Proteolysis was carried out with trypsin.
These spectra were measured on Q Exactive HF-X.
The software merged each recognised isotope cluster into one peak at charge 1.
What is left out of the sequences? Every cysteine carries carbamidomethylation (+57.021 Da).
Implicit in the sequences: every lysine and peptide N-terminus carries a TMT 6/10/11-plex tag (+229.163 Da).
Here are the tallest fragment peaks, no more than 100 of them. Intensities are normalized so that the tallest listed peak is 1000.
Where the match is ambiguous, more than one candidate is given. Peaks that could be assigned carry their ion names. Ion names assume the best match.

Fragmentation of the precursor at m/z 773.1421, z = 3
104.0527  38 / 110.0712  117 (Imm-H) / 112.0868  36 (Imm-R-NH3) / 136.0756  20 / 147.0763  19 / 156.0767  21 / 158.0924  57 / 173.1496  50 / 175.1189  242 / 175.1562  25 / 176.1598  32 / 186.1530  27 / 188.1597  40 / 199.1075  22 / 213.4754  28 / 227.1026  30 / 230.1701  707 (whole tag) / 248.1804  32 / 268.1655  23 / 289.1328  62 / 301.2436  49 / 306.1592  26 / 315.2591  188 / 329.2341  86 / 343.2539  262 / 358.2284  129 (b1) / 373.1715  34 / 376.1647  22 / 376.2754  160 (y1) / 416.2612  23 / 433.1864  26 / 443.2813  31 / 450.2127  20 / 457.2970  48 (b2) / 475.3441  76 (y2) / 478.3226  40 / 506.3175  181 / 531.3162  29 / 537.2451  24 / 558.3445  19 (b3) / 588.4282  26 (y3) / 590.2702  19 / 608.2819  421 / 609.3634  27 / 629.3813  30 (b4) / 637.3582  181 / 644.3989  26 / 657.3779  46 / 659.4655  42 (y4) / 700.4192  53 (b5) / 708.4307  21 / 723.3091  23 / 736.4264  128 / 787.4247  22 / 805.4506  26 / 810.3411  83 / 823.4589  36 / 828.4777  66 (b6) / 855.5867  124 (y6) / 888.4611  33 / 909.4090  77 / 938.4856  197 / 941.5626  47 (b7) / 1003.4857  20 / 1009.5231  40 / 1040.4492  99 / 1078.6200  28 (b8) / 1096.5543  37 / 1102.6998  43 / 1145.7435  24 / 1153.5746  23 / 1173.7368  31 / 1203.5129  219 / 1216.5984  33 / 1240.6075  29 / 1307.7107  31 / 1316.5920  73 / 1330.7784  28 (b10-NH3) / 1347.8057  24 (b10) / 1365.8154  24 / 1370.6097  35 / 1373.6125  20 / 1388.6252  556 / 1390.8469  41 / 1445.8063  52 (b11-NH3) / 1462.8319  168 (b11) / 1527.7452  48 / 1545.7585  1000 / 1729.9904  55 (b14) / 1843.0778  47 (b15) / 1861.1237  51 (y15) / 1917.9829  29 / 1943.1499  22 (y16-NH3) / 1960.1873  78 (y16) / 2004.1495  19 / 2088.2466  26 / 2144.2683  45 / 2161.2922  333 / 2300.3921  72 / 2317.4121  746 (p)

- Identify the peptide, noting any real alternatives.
  QVTAAQLHLRDPVAIVK
Match probability: 99%
Lower-ranked matches: nothing close

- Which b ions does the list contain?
  b1, b2, b3, b4, b5, b6, b7, b8, b10, b11, b14 and b15.